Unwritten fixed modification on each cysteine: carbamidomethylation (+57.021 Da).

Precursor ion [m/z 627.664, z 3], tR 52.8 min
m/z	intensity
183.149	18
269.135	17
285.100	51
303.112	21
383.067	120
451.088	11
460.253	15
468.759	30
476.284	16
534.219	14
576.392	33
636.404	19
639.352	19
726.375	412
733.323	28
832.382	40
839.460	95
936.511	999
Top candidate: AVGDFDAGVIPISYTTVR
Estimated probability: 90%
Also possible: none found
Elemental formula: C85H133N21O27
Monoisotopic mass: 1879.9680 Da
Explained intensity: 82%
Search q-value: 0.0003
Source protein: Secreted protein containg a cellulose-binding domain and an expansin domain (CMN_00144, A0AAI8ZFS2)
Protein positions: 244-261
Organism: Clavibacter nebraskensis
Order not fixed by the main ion series: A1-V9, T15-R18
Peak identities: {"468.76": "y8^2+", "476.28": "y4", "639.35": "y5", "726.38": "y6", "832.38": "b9", "839.46": "y7", "936.51": "y8"}

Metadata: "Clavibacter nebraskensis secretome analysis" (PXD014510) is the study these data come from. Organism(s): Clavibacter nebraskensis NCPPB 2581. Recorded for this sample: material: bacterial secretome; strain: DOAB232 (weakly aggressive); medium: tomato xylem sap (non-host). The peptides result from digestion with trypsin. MS used: Q Exactive.